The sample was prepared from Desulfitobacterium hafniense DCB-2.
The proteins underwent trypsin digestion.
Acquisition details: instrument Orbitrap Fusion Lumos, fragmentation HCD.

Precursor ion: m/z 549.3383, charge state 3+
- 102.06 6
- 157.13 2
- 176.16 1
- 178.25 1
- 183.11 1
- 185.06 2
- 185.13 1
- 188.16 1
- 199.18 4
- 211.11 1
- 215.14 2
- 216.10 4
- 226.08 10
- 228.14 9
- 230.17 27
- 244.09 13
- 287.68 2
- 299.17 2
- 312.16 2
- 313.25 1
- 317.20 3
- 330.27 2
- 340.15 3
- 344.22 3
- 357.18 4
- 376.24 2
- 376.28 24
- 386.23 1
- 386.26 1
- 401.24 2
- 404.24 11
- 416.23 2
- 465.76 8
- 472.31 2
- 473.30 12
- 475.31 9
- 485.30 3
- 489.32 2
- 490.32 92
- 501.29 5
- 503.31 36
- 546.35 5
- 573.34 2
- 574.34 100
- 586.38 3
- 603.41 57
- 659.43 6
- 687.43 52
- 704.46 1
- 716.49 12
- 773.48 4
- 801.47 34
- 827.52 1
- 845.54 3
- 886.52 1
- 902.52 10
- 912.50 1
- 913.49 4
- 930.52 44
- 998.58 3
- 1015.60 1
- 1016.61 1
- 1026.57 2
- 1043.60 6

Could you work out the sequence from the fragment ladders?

The precursor's neutral mass is 1644.993 Da, given m/z 549.3383 and charge 3+.

Take water plus a proton (19.018) as the start and read the y series from the C-terminus:
y1 376.28: +357.26 = K(+229.16)
y2 490.32: +114.04 = N
y3 603.41: +113.09 = L/I
y4 716.49: +113.08 = L/I
y5 845.54: +129.05 = E
Delta mass, final y ion to intact peptide (MH+): 800.46 = an unassigned stretch

Here is the b series, read from the N-terminus and starting from a proton (1.007):
b1 317.20: +316.19 = S with the terminal +229.16
b2 404.24: +87.04 = S
b3 503.31: +99.07 = V
b4 574.34: +71.03 = A
b5 687.43: +113.09 = L/I
b6 801.47: +114.04 = N
b7 930.52: +129.05 = E
b8 1043.60: +113.08 = L/I
From: last b ion; to: whole peptide (MH+ - H2O); difference: 584.39 = an unassigned stretch

The sequence assigned to this spectrum is [TMT6plex]-SSVALNELINK[TMT6plex], and its computed mass is 1644.982 Da. Caveat: nothing in these steps tells L from I.

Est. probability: 0.99
Fragment annotation: 102.06 [Imm-E], 157.13 [internal AL-CO], 185.13 [internal AL], 216.10 [internal NE-CO], 226.08 [internal NE-H2O], 228.14 [internal LN], 230.17 [whole tag], 244.09 [internal NE], 299.17 [internal ALN], 317.20 [b1], 357.18 [internal LNE], 376.24 [a2], 376.28 [y1], 386.23 [b2-H2O], 404.24 [b2], 472.31 [y2-H2O], 473.30 [y2-NH3], 475.31 [a3], 485.30 [b3-H2O], 490.32 [y2], 503.31 [b3], 546.35 [a4], 574.34 [b4], 586.38 [y3-NH3], 603.41 [y3], 659.43 [a5], 687.43 [b5], 716.49 [y4], 773.48 [a6], 801.47 [b6], 827.52 [y5-H2O], 845.54 [y5], 902.52 [a7], 912.50 [b7-H2O], 913.49 [b7-NH3], 930.52 [b7], 1015.60 [a8], 1016.61 [a8 isotope], 1026.57 [b8-NH3], 1043.60 [b8]